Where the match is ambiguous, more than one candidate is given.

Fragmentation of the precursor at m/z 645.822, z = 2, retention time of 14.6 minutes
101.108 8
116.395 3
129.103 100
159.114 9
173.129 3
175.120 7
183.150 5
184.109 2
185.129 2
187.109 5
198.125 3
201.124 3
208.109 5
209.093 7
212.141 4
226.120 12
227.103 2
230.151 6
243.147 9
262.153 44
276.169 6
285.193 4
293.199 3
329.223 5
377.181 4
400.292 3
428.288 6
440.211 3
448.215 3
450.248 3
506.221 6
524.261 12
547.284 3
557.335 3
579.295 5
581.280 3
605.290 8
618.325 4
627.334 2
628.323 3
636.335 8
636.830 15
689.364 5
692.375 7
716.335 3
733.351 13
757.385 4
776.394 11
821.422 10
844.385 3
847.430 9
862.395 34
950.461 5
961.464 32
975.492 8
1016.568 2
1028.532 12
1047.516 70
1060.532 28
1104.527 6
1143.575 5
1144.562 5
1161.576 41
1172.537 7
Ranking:
- SVEGAASAAVGDTR (0.90)
Matched intensity: 11%
Bond coverage: 10 of 13
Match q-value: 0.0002
Taxon: Acididesulfobacillus acetoxydans
Precursor neutral mass: 1289.629 Da
Residues the ladder does not order: S1-V2, G4-A5, G11-D12
Peak assignments: 159.11 a2, 175.12 y1, 187.11 b2, 276.17 y2, 448.22 y4, 547.28 y5, 618.33 y6, 689.36 y7, 776.39 y8, 847.43 y9, 975.49 y11, 1104.53 y12
Probably mixed in: KTVVEQVEDSR/2 at m/z 645.34, with 230.15 b2, 262.15 y2, 329.22 b3, 377.18 y3, 428.29 b4, 506.22 y4, 557.34 b5, 605.29 y5, 733.35 y6, 862.40 y7, 961.46 y8, 1028.53 b9, 1060.53 y9, 1161.58 y10

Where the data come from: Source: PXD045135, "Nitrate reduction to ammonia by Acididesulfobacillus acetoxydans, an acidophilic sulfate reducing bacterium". This one is from Acididesulfobacillus acetoxydans. Sample details: strain: DSM 29876; material: cells; medium: anoxic basal medium with glycerol and yeast extract; time: mid-exponential phase; treatment: nitrate as electron acceptor (20 mM nitrate). The protein sample was treated with trypsin for digestion. Fragmentation by HCD; spectra measured on Orbitrap Exploris 480.